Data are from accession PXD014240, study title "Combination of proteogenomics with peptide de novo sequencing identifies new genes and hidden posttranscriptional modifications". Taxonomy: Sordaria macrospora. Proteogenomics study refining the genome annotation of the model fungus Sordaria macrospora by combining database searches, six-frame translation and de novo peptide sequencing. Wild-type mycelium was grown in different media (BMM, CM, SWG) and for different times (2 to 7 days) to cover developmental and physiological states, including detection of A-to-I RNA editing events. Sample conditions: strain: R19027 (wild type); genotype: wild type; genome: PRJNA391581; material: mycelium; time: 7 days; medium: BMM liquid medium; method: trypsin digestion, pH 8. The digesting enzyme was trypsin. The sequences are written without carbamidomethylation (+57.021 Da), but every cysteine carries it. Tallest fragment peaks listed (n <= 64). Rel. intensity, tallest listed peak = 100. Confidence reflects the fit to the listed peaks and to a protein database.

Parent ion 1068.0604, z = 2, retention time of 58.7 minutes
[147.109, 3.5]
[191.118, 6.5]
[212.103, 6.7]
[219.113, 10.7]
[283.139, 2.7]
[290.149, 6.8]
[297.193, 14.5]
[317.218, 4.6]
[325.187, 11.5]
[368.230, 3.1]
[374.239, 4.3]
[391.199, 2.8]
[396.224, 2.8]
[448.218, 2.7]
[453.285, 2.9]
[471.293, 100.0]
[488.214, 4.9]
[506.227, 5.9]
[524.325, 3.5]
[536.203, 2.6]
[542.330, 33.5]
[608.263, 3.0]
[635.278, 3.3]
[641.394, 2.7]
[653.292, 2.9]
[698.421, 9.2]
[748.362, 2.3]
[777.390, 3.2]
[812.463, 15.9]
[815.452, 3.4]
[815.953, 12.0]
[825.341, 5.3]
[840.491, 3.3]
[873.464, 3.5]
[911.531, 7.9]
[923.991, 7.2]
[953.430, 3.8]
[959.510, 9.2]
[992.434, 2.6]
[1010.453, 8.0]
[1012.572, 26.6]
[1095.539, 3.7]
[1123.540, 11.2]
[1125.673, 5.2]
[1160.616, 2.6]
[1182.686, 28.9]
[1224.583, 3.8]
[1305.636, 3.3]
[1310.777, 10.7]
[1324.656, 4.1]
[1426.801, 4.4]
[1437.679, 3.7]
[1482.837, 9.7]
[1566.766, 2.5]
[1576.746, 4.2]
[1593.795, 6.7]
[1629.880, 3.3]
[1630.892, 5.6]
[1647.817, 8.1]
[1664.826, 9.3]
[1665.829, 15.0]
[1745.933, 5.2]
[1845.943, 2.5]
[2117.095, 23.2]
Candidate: AFATDFGDKGITVNGVAPGGIK
Confidence: confident
Modified residues: none; Formula: C96H151N25O30; Theoretical neutral mass: 2134.1059 Da; Mass error: +0.2 ppm; Explained intensity: 78%; Backbone bonds with an ion: 17 of 21; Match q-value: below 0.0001
Explained peaks: 191.12 a2; 212.10 internal PGG; 219.11 b2; 283.14 internal APGG; 290.15 b3; 317.22 y3; 325.19 internal GVAP; 374.24 y4; 391.20 b4; 448.22 internal FGDK; 471.29 y5; 488.21 b5-H2O; 506.23 b5; 542.33 y6; 635.28 b6-H2O; 641.39 y7; 653.29 b6; 698.42 y8; 812.46 y9; 815.45 y17++; 825.34 b8; 911.53 y10; 953.43 b9; 992.43 b10-H2O; 1010.45 b10; 1012.57 y11; 1095.54 a11; 1123.54 b11; 1125.67 y12; 1182.69 y13; 1224.58 b12; 1305.64 b13-H2O; 1310.78 y14; 1437.68 b14; 1482.84 y16; 1576.75 b16-NH3; 1593.80 b16; 1629.88 y17; 1630.89 y17 isotope; 1647.82 b17-NH3; 1664.83 b17; 1665.83 b17 isotope; 1845.94 y19